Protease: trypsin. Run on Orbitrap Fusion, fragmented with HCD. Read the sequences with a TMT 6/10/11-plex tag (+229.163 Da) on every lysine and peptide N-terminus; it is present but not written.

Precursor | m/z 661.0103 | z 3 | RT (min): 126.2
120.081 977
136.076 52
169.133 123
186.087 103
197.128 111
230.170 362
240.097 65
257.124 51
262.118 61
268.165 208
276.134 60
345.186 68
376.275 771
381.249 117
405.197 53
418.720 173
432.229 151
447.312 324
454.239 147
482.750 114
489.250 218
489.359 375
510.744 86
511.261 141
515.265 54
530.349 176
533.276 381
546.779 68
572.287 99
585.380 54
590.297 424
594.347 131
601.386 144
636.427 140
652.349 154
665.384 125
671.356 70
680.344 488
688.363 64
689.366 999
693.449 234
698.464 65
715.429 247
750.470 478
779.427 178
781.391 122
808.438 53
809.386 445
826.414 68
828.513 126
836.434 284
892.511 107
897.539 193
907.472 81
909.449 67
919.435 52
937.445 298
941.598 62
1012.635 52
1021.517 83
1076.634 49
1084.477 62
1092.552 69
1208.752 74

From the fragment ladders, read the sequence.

Precursor record: m/z 661.0103 | charge 3+ | neutral mass 1980.009 Da.

The y ladder begins at 19.018 (water plus a proton) and is read from the C-terminus:
y1 376.275: +357.257 = K(+229.16)
y2 489.359: +113.084 = L/I
y3 636.427: +147.068 = F
y4 693.449: +57.022 = G
y5 750.470: +57.021 = G
y6 897.539: +147.069 = F
Taking the last y ion from MH+ leaves 1083.48 = a stretch of undetermined residues

The b ions, taken from the N-terminus, build up from a proton (1.007):
b2 432.229: +431.222 = a gap that may be A + M, or C + V, or D + S, after taking off the terminal +229.16 (this step gives no order)
b3 533.276: +101.047 = T
b4 680.344: +147.068 = F
b5 809.386: +129.042 = E
b6 937.445: +128.059 = Q
b7 1084.477: +147.032 = M(+15.99)

That gives <431.222>TFEQM[+15.9949]FGGFLK; these steps do not settle the rest. Any L could be I.

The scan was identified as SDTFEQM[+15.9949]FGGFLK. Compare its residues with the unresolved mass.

- [+229.1629]-SD: calculated 431.222, observed 431.222
Calculated mass 1980.007 Da; observed 1980.009 Da.

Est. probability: 0.99
Annotated peaks: immonium F 120.08 | tag ion 230.17 | int(FGG) 262.12 | y1 376.28 | b2 432.23 | y2 489.36 | b3-H2O 515.27 | b3 533.28 | y3 636.43 | a4 652.35 | b4 680.34 | y4 693.45 | y5 750.47 | a5 781.39 | b5 809.39 | y6 897.54 | a6 909.45 | b6-H2O 919.44 | b6 937.45 | b7 1084.48